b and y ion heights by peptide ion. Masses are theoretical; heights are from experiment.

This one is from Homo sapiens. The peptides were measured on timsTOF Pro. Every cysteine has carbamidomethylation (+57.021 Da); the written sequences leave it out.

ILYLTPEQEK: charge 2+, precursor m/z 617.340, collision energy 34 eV
390.24 [31] (b3)
533.26 [41] (y4)
604.37 [19] (b5)
630.31 [48] (y5)
731.36 [100] (y6)
844.44 [42] (y7)
1007.50 [48] (y8)
1120.59 [19] (y9)

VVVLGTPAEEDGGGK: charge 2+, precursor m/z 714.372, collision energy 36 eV
261.16 [18] (y3)
298.21 [30] (b3)
411.30 [25] (b4)
433.20 [60] (y5)
562.25 [23] (y6)
569.37 [3] (b6)
691.29 [34] (y7)
762.33 [24] (y8)
859.38 [96] (y9)
960.43 [27] (y10)
1017.45 [100] (y11)
1130.53 [29] (y12)
1229.60 [22] (y13)

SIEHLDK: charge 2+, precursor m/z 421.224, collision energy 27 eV
262.14 [92] (y2)
375.22 [93] (y3)
467.22 [100] (b4)
512.28 [86] (y4)
580.31 [71] (b5)
641.33 [97] (y5)
695.34 [24] (b6)
754.41 [77] (y6)

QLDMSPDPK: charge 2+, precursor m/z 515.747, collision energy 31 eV
244.17 [100] (y2)
359.19 [68] (y3)
456.25 [71] (y4)
543.28 [68] (y5)
674.32 [40] (y6)
789.34 [64] (y7)
902.43 [42] (y8)

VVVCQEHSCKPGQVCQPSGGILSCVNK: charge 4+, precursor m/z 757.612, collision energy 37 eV
458.24 [86] (b4)
520.25 [44] (y4)
566.29 [82] (y11^2+)
586.30 [60] (b5)
607.29 [61] (y5)
630.32 [52] (y12^2+)
691.32 [19] (b12^2+)
710.34 [56] (y13^2+)
720.37 [67] (y6)
755.35 [100] (b13^2+)
804.88 [66] (b14^2+)
833.45 [64] (y7)
852.40 [33] (b7)
884.90 [98] (b15^2+)
890.48 [50] (y8)
939.44 [65] (b8)
947.50 [71] (y9)
948.93 [75] (b16^2+)
1034.53 [37] (y10)
1069.48 [66] (b19^2+)
1097.99 [95] (b20^2+)
1099.47 [11] (b9)
1131.58 [53] (y11)
1157.05 [65] (y21^2+)
1227.56 [62] (b10)

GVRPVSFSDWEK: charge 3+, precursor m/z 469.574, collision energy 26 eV
255.16 [38] (b5^2+)
313.20 [28] (b3)
509.32 [46] (b5)
596.35 [100] (b6)
664.29 [68] (y5)
743.42 [42] (b7)
811.36 [34] (y6)
898.39 [44] (y7)
945.48 [65] (b9)

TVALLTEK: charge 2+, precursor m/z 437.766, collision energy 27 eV
272.16 [33] (b3)
276.16 [49] (y2)
377.20 [41] (y3)
385.24 [29] (b4)
490.29 [24] (y4)
603.37 [27] (y5)
674.41 [100] (y6)
773.48 [7] (y7)